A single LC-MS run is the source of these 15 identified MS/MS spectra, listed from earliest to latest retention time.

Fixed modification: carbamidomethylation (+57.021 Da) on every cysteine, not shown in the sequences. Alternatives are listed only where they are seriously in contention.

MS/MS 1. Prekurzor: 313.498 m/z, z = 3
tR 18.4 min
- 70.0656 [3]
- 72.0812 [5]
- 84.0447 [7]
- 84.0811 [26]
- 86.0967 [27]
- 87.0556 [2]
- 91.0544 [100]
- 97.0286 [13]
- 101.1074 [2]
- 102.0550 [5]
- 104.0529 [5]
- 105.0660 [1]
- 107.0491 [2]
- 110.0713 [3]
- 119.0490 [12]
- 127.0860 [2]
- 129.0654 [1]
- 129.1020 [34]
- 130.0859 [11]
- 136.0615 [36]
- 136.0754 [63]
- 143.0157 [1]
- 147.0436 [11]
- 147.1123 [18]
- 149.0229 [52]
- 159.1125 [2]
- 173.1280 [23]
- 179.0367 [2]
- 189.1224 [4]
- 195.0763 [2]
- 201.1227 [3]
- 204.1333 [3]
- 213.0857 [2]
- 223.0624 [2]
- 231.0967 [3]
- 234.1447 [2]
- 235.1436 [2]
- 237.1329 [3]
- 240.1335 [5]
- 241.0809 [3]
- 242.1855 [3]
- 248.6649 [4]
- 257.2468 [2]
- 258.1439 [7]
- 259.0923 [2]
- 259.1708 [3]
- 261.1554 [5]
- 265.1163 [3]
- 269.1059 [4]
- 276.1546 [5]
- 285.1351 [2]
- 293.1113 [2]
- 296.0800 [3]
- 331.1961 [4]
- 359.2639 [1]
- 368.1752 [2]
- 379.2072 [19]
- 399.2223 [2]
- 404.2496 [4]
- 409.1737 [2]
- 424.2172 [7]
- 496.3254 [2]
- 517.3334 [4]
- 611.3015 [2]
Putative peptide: YEELKEK
Probability: 99%
Other possibilities: none found
Theoretical neutral mass: 937.4757 Da
Order not fixed by the main ion series: Y1-E2
Peak identities: {"y1": 147.1123, "y2": 276.1546, "y3": 404.2496, "y4": 517.3334, "y4 2+": 259.1708, "b2": 293.1113, "y1-H2O": 129.1020, "y1-NH3": 130.0859, "y2-H2O": 258.1439, "y6-H2O 2+": 379.2072, "a2": 265.1163, "immonium E-H2O": 84.0447, "immonium K-NH3": 84.0811, "immonium L/I": 86.0967, "immonium K": 101.1074, "immonium E": 102.0550, "immonium Y": 136.0754}

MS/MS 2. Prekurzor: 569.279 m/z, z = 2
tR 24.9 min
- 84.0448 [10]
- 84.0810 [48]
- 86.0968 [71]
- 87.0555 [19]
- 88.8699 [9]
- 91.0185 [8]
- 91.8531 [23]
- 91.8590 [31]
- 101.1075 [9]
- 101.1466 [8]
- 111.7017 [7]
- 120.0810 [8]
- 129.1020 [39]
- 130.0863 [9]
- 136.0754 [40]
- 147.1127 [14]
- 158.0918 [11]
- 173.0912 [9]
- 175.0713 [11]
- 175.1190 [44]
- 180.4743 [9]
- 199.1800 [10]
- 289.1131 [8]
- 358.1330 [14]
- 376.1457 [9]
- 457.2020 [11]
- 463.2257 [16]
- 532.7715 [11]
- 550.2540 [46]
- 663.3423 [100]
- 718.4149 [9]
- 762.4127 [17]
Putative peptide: SSNSVLSGGSSR
Probability: 99%
Other possibilities: none found
Theoretical neutral mass: 1136.5422 Da
Protein's organism: Saccharomyces cerevisiae
Order not fixed by the main ion series: G8-S11
Peak identities: {"y1": 175.1190, "y5": 463.2257, "y6": 550.2540, "y7": 663.3423, "y8": 762.4127, "b2": 175.0713, "b3": 289.1131, "b4": 376.1457, "y1-NH3": 158.0918, "b4-H2O": 358.1330, "b5-H2O": 457.2020, "immonium L/I": 86.0968, "immonium N": 87.0555}

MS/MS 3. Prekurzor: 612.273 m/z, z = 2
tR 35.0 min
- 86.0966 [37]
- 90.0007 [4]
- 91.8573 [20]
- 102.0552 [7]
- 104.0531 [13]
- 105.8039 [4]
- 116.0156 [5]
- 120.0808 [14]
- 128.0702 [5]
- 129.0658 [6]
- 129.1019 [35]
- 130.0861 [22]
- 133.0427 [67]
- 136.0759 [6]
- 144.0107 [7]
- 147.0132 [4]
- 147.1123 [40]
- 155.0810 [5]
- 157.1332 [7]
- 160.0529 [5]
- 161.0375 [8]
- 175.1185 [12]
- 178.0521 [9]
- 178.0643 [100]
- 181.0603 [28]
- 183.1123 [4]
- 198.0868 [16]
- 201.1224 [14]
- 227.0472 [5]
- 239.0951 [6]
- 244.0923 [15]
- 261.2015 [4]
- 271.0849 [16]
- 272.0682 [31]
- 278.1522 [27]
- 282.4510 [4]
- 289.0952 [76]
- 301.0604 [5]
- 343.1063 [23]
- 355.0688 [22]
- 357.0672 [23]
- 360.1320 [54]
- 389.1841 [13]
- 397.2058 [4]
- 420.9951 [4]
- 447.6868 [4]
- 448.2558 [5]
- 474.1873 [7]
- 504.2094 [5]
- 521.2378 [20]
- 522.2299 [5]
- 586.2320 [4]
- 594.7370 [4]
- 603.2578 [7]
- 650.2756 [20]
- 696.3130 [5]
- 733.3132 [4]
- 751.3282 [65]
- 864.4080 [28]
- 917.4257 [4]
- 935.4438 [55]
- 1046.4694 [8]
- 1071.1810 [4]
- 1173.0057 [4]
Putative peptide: CQALTENEMK
Probability: 99%
Other possibilities: none found
Theoretical neutral mass: 1222.5322 Da
Protein's organism: Saccharomyces cerevisiae
Order not fixed by the main ion series: C1-Q2, N7-E8
Peak identities: {"y1": 147.1123, "y2": 278.1522, "y4": 521.2378, "y5": 650.2756, "y6": 751.3282, "y7": 864.4080, "y8": 935.4438, "b2": 289.0952, "b3": 360.1320, "y1-H2O": 129.1019, "y1-NH3": 130.0861, "y3-H2O": 389.1841, "y4-NH3": 504.2094, "y6-H2O": 733.3132, "y9-NH3": 1046.4694, "b2-H2O": 271.0849, "b2-NH3": 272.0682, "b3-NH3": 343.1063, "a1": 133.0427, "internal-EN": 244.0923, "immonium L/I": 86.0966, "immonium E": 102.0552, "immonium M": 104.0531}

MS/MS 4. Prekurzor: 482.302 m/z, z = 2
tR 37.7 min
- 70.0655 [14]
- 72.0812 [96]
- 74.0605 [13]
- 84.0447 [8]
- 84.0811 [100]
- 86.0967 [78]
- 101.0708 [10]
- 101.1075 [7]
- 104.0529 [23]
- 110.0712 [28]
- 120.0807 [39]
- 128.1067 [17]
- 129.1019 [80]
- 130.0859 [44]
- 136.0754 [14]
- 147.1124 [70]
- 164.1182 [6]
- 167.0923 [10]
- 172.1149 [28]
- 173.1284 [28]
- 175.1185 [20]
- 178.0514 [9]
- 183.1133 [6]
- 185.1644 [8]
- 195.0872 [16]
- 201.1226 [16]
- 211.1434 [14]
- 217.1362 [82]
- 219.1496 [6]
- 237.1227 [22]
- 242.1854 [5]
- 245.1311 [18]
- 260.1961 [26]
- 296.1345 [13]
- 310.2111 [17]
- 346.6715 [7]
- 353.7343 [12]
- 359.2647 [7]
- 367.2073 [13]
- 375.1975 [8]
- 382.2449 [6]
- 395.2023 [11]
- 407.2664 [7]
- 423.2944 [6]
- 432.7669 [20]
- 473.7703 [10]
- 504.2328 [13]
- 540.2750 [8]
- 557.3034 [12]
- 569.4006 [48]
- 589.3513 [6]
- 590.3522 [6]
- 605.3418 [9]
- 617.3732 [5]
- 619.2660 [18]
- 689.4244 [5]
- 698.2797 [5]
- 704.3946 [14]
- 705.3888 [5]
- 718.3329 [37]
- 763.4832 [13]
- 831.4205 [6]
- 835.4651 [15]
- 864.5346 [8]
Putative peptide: VTGHPLVLK
Probability: 99%
Other possibilities: none found
Theoretical neutral mass: 962.5913 Da
Protein's organism: Saccharomyces cerevisiae
Order not fixed by the main ion series: P5-L6
Peak identities: {"y1": 147.1124, "y2": 260.1961, "y3": 359.2647, "y5": 569.4006, "y6 2+": 353.7343, "y7": 763.4832, "y7 2+": 382.2449, "y8": 864.5346, "y8 2+": 432.7669, "b2": 201.1226, "b4": 395.2023, "b6": 605.3418, "y1-H2O": 129.1019, "y1-NH3": 130.0859, "y2-H2O": 242.1854, "y6-NH3": 689.4244, "b2-H2O": 183.1133, "a2": 173.1284, "a4": 367.2073, "internal-GH-CO": 167.0923, "internal-GH": 195.0872, "internal-PL": 211.1434, "internal-TGH": 296.1345, "internal-PLV": 310.2111, "internal-PLVL": 423.2944, "immonium P": 70.0655, "immonium V": 72.0812, "immonium T": 74.0605, "immonium K-NH3": 84.0811, "immonium L/I": 86.0967, "immonium K": 101.1075, "immonium H": 110.0712}
Probable co-eluting peptide: MIVDEAER [z=2] - y1 175.1185, b2 245.1311, y3 375.1975, y5 619.2660, y6 718.3329, y7 831.4205

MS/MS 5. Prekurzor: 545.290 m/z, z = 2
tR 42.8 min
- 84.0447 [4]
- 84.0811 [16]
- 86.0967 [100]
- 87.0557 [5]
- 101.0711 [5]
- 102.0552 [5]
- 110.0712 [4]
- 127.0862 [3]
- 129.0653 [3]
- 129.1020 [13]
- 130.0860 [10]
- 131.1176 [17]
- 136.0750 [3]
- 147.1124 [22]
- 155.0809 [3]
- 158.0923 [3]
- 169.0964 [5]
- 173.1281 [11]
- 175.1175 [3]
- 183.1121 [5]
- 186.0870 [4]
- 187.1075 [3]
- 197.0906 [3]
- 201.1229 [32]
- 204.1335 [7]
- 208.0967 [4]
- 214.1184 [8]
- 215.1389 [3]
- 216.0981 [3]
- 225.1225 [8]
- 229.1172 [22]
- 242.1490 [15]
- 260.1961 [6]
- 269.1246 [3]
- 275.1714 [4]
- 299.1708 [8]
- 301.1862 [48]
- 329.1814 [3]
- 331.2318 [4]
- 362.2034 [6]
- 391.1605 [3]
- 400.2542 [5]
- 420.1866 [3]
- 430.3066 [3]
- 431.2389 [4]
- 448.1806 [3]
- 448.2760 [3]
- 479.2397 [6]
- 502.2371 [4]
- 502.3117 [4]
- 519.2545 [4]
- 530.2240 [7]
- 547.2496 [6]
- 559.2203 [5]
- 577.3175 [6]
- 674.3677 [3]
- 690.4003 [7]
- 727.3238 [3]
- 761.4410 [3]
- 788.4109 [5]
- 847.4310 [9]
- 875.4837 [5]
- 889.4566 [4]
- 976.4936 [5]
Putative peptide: LSTNEDVAIK
Probability: 99%
Other possibilities: none found
Theoretical neutral mass: 1088.5714 Da
Protein's organism: Saccharomyces cerevisiae
Order not fixed by the main ion series: E5-D6
Peak identities: {"y1": 147.1124, "y2": 260.1961, "y3": 331.2318, "y4": 430.3066, "y6": 674.3677, "y7": 788.4109, "y8": 889.4566, "y9": 976.4936, "b2": 201.1229, "y1-H2O": 129.1020, "y1-NH3": 130.0860, "b2-H2O": 183.1121, "a2": 173.1281, "immonium E-H2O": 84.0447, "immonium K-NH3": 84.0811, "immonium L/I": 86.0967, "immonium N": 87.0557, "immonium E": 102.0552}

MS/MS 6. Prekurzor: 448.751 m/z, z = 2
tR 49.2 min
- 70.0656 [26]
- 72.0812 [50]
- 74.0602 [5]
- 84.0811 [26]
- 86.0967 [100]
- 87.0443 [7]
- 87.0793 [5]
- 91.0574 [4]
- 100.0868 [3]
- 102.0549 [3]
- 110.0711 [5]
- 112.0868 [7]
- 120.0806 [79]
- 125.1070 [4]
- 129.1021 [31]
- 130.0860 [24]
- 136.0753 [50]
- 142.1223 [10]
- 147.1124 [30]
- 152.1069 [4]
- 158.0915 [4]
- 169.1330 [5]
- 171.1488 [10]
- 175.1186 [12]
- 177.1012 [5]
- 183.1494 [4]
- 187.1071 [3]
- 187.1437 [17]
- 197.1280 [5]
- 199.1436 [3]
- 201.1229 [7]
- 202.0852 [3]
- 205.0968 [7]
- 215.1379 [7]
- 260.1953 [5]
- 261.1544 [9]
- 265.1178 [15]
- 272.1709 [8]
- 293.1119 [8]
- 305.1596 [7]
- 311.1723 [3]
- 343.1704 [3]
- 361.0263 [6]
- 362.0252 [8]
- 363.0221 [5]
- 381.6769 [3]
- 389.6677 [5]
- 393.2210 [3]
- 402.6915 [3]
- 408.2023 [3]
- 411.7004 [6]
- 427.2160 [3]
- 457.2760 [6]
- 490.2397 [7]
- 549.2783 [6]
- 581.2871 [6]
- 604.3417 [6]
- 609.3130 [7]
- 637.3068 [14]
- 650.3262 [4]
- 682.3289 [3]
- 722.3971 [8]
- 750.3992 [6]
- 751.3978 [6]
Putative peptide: ARDFFLK
Probability: 85%
Other possibilities: none found
Theoretical neutral mass: 895.4916 Da
Protein's organism: Saccharomyces cerevisiae
Order not fixed by the main ion series: A1-D3
Peak identities: {"y1": 147.1124, "y2": 260.1953, "b3": 343.1704, "b4": 490.2397, "b5": 637.3068, "b6": 750.3992, "y1-H2O": 129.1021, "y1-NH3": 130.0860, "a5": 609.3130, "a6": 722.3971, "immonium K-NH3": 84.0811, "immonium L/I": 86.0967, "immonium R-NH3": 112.0868, "immonium F": 120.0806}

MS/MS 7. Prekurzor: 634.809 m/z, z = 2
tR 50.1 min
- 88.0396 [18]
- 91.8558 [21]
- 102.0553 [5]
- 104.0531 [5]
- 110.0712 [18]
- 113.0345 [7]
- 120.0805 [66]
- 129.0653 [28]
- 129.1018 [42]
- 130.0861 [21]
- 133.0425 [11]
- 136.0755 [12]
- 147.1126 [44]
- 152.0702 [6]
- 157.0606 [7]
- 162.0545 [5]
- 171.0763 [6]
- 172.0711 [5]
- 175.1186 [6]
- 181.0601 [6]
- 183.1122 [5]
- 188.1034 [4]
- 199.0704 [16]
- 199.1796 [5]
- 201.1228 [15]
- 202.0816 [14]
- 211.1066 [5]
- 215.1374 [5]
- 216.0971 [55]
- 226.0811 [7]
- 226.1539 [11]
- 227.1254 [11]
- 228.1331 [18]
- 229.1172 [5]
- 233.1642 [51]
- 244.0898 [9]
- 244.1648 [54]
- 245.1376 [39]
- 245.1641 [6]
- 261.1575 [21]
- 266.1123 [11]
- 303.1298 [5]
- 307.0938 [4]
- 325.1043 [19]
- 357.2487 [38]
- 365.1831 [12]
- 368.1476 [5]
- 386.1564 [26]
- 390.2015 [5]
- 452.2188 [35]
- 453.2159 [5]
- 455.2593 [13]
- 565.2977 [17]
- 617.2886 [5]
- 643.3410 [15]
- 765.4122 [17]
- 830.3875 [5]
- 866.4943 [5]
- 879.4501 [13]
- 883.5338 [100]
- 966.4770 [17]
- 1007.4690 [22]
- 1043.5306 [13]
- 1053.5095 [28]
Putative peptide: TNSSNSLISSMK
Probability: 99%
Other possibilities: none found
Theoretical neutral mass: 1267.6078 Da
Protein's organism: Saccharomyces cerevisiae
Order not fixed by the main ion series: T1-N2, S6-L7, S10-M11
Peak identities: {"y1": 147.1126, "y3": 365.1831, "y4": 452.2188, "y5": 565.2977, "y7": 765.4122, "y8": 879.4501, "y9": 966.4770, "y10": 1053.5095, "b2": 216.0971, "b3": 303.1298, "y1-H2O": 129.1018, "y1-NH3": 130.0861, "b2-NH3": 199.0704, "a2": 188.1034, "immonium M": 104.0531}

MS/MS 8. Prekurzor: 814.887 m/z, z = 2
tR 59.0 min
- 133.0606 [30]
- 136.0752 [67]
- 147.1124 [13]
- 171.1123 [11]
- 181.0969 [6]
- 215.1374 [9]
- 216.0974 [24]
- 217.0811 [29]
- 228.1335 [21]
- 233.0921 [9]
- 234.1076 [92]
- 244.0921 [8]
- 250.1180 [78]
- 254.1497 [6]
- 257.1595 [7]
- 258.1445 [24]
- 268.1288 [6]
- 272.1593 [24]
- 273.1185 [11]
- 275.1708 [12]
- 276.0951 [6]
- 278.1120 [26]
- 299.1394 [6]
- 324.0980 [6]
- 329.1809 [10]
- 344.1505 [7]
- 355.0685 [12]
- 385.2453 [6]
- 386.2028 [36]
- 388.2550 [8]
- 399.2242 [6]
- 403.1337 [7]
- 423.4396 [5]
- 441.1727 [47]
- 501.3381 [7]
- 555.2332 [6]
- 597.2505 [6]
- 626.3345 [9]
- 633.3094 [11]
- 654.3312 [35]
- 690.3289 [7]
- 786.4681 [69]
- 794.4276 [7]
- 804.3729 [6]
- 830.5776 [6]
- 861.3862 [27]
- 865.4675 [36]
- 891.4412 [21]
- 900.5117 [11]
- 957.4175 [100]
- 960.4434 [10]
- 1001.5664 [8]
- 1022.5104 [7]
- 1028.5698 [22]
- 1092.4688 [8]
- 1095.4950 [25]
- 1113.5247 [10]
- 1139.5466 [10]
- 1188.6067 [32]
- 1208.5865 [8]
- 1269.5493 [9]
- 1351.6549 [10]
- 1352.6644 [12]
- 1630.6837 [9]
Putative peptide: NYYCQNPSTLIQK
Probability: 99%
Other possibilities: none found
Theoretical neutral mass: 1627.7664 Da
Protein's organism: Saccharomyces cerevisiae
Order not fixed by the main ion series: N1-Y2, P7-T9
Peak identities: {"y1": 147.1124, "y2": 275.1708, "y3": 388.2550, "y4": 501.3381, "y7": 786.4681, "y8": 900.5117, "y9": 1028.5698, "y10": 1188.6067, "y11": 1351.6549, "b2": 278.1120, "b3": 441.1727, "y2-H2O": 257.1595, "y2-NH3": 258.1445, "a2": 250.1180, "internal-PSTL": 399.2242, "immonium Y": 136.0752, "y11 13C": 1352.6644}

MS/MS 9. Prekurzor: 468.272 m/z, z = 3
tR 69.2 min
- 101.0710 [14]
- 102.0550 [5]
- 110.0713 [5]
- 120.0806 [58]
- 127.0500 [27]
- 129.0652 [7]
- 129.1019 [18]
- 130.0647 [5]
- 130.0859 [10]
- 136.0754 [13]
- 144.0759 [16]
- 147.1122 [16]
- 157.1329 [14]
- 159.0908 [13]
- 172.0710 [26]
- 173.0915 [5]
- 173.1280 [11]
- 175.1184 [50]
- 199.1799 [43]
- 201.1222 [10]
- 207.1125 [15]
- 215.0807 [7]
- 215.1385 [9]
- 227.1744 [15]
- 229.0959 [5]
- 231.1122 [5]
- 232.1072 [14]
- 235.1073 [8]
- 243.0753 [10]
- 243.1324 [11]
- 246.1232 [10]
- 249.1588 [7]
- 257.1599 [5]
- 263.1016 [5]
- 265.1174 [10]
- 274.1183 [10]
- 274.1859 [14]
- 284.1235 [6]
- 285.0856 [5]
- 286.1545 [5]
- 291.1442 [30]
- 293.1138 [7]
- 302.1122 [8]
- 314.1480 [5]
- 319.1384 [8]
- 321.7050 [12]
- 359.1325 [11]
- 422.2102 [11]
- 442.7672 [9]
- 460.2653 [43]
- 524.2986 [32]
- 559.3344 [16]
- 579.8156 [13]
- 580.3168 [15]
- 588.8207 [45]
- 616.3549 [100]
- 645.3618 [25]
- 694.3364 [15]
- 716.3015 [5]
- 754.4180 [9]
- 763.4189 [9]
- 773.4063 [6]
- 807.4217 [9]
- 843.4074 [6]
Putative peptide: ILEYIETPLRR
Probability: 99%
Other possibilities: none found
Theoretical neutral mass: 1401.7980 Da
Protein's organism: Saccharomyces cerevisiae
Order not fixed by the main ion series: I5-E6, T7-R10
Peak identities: {"y1": 175.1184, "y5 2+": 321.7050, "y7 2+": 442.7672, "y8 2+": 524.2986, "y9 2+": 588.8207, "y10 2+": 645.3618, "b2": 227.1744, "y6-NH3": 754.4180, "y9-H2O 2+": 579.8156, "a2": 199.1799, "immonium E": 102.0550, "immonium Y": 136.0754, "y9-H2O 2+ 13C": 580.3168}

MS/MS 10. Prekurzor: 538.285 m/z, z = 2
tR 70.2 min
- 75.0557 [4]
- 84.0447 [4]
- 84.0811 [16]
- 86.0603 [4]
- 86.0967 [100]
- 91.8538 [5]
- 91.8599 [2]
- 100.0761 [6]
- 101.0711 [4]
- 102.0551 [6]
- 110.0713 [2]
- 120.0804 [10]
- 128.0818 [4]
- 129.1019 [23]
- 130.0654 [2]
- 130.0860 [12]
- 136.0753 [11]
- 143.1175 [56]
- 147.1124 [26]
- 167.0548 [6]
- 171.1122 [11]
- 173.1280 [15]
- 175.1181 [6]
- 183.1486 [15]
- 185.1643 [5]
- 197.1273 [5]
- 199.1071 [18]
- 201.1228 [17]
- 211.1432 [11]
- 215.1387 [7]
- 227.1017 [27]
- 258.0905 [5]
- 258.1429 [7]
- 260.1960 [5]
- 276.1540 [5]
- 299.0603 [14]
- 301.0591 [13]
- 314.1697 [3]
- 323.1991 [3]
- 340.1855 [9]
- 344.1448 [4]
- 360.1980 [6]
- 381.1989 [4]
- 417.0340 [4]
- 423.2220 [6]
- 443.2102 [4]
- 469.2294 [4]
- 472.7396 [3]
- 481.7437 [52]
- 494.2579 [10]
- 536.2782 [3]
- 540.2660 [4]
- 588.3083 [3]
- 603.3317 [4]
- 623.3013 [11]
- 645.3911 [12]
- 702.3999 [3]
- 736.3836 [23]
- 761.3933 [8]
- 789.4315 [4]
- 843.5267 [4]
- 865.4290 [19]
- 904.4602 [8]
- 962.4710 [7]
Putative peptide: LPEIEAFEK
Probability: 99%
Other possibilities: none found
Theoretical neutral mass: 1074.5597 Da
Protein's organism: Saccharomyces cerevisiae
Order not fixed by the main ion series: none
Peak identities: {"y1": 147.1124, "y2": 276.1540, "y3": 423.2220, "y4": 494.2579, "y5": 623.3013, "y6": 736.3836, "y7": 865.4290, "y8": 962.4710, "y8 2+": 481.7437, "b2": 211.1432, "b3": 340.1855, "y1-H2O": 129.1019, "y1-NH3": 130.0860, "y2-H2O": 258.1429, "y8-H2O 2+": 472.7396, "a2": 183.1486, "internal-PE-CO": 199.1071, "internal-PE": 227.1017, "internal-IEA": 314.1697, "internal-EIEA": 443.2102, "internal-PEIE": 469.2294, "internal-PEIEA": 540.2660, "immonium E-H2O": 84.0447, "immonium K-NH3": 84.0811, "immonium L/I": 86.0967, "immonium E": 102.0551, "immonium F": 120.0804}

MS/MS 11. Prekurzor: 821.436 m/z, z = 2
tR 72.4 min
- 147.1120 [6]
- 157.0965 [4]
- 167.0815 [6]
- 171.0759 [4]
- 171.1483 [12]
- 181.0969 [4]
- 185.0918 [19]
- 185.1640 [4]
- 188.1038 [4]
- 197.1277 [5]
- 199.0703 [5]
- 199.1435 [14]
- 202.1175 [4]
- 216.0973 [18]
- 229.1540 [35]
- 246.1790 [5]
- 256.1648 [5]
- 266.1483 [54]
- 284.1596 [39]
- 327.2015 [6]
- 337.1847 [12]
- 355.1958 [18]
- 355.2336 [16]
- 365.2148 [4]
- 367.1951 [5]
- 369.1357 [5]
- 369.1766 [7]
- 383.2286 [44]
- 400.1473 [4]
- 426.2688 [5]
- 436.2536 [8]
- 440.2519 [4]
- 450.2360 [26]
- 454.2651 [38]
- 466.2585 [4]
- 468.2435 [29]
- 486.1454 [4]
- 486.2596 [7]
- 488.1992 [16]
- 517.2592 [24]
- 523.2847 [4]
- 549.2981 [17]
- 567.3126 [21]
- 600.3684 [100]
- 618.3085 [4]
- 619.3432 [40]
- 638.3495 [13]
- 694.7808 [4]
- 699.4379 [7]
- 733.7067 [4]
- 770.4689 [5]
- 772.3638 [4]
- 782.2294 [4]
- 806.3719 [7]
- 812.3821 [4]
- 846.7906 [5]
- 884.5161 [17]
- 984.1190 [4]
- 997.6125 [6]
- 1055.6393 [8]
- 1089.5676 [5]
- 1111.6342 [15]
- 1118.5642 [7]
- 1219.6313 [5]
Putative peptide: NTDSLNLNAVPGTVVK
Probability: 90%
Other possibilities: none found
Theoretical neutral mass: 1640.8733 Da
Protein's organism: Saccharomyces cerevisiae
Order not fixed by the main ion series: N1-T2, D3-L5, P11-V14
Peak identities: {"y1": 147.1120, "y2": 246.1790, "y6": 600.3684, "y7": 699.4379, "y8": 770.4689, "y9": 884.5161, "y10": 997.6125, "y11": 1111.6342, "b2": 216.0973, "y2-NH3": 229.1540, "b2-NH3": 199.0703, "b4-H2O": 400.1473, "a2": 188.1038, "internal-VPGT": 355.1958, "internal-PGTVV": 454.2651}

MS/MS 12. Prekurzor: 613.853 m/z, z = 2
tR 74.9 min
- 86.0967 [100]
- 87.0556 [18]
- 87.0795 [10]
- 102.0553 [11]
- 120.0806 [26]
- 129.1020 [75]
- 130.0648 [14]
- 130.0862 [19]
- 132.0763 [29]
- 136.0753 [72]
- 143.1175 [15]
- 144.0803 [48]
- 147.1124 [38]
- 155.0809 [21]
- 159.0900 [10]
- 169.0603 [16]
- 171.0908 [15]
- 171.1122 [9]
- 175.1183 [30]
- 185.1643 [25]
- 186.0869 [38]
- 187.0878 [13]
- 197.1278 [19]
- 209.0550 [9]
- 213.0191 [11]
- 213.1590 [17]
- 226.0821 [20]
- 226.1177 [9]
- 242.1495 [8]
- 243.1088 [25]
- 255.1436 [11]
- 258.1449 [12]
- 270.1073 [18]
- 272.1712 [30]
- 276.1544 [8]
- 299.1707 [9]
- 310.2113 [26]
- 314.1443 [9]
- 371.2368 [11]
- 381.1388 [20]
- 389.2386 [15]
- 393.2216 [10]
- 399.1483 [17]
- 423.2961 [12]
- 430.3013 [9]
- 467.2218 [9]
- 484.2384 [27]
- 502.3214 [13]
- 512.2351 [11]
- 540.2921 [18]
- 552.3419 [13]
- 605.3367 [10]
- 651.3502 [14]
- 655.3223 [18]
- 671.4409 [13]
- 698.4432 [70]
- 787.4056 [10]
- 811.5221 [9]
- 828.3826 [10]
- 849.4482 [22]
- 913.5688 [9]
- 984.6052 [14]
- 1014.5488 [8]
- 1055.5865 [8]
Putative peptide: NQAELLQLAVK
Probability: 90%
Other possibilities: none found
Theoretical neutral mass: 1225.7030 Da
Protein's organism: Saccharomyces cerevisiae
Order not fixed by the main ion series: N1-Q2, E4-L5, L6-Q7, L8-V10
Peak identities: {"y1": 147.1124, "y4": 430.3013, "y6": 671.4409, "y8": 913.5688, "y9": 984.6052, "b2": 243.1088, "b3": 314.1443, "y1-H2O": 129.1020, "y1-NH3": 130.0862, "b2-NH3": 226.0821, "b6-H2O": 651.3502, "a1": 87.0556, "immonium L/I": 86.0967, "immonium E": 102.0553}

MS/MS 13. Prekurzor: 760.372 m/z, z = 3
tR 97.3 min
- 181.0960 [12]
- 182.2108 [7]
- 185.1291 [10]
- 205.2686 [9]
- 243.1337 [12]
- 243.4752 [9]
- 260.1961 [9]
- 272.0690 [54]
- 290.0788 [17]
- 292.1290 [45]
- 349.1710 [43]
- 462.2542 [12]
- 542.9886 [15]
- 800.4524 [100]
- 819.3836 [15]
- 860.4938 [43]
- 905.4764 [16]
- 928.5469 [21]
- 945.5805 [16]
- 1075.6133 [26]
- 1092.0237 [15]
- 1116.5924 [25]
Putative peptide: ECYQFAEYLFKPQLISDK
Probability: 90%
Other possibilities: none found
Theoretical neutral mass: 2278.0980 Da
Protein's organism: Saccharomyces cerevisiae
Order not fixed by the main ion series: E1-C2, Y3-L9, P12-L14, S16-K18
Peak identities: {"y3": 349.1710, "y4": 462.2542, "y7": 800.4524, "y8": 928.5469, "y9": 1075.6133, "b2": 290.0788, "y15-NH3 2+": 905.4764, "b2-H2O": 272.0690, "internal-YQ": 292.1290}

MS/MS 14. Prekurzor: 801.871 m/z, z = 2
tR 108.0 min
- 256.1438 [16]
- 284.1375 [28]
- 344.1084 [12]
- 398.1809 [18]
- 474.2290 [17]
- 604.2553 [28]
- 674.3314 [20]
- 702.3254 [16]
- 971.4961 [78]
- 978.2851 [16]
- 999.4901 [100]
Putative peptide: RMWPMPSLPWNGM
Probability: 90%
Other possibilities: none found
Theoretical neutral mass: 1601.7305 Da
Protein's organism: Saccharomyces cerevisiae
Order not fixed by the main ion series: R1-W3, P4-M5, P6-L8, P9-M13
Peak identities: {"y5": 604.2553, "b3": 474.2290, "b5": 702.3254, "b8": 999.4901, "a5": 674.3314, "a8": 971.4961, "internal-WP-CO": 256.1438, "internal-WP": 284.1375, "internal-PWN": 398.1809}

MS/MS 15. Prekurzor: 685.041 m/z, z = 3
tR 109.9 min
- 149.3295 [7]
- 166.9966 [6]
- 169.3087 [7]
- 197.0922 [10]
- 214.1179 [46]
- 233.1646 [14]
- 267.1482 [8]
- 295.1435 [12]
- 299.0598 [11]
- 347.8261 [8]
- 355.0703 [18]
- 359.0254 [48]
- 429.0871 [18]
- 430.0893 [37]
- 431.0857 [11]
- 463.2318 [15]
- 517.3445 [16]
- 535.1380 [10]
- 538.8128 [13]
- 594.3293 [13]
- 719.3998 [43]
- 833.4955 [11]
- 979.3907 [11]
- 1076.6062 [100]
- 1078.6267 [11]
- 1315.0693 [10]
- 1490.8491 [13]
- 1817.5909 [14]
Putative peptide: VNFFILDQPFISDTLRK
Probability: 90%
Other possibilities: none found
Theoretical neutral mass: 2052.1044 Da
Protein's organism: Saccharomyces cerevisiae
Order not fixed by the main ion series: V1-N2, F3-Q8, P9-I11, S12-D13, T14-K17
Peak identities: {"y4": 517.3445, "y6": 719.3998, "y9": 1076.6062, "b2": 214.1179, "b2-NH3": 197.0922, "internal-FF-CO": 267.1482, "internal-FF": 295.1435}

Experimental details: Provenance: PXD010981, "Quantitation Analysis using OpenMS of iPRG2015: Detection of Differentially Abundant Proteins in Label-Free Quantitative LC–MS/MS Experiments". Species sampled: Saccharomyces cerevisiae. Benchmark study testing how statistical analysis affects the detection of differentially abundant proteins in label-free LC-MS/MS. Four samples with a constant yeast tryptic digest background were spiked with six proteins at different known amounts, and each sample was analysed in three acquisitions. This project holds the OpenMS analysis exported to mzTab. Experimental condition: strain: S288c (ATCC 204508); material: tryptic digest of whole cells with spiked-in protein digests; spike-in mixture: sample 1. For digestion, trypsin was used. Fragmentation: HCD; instrument: Q Exactive.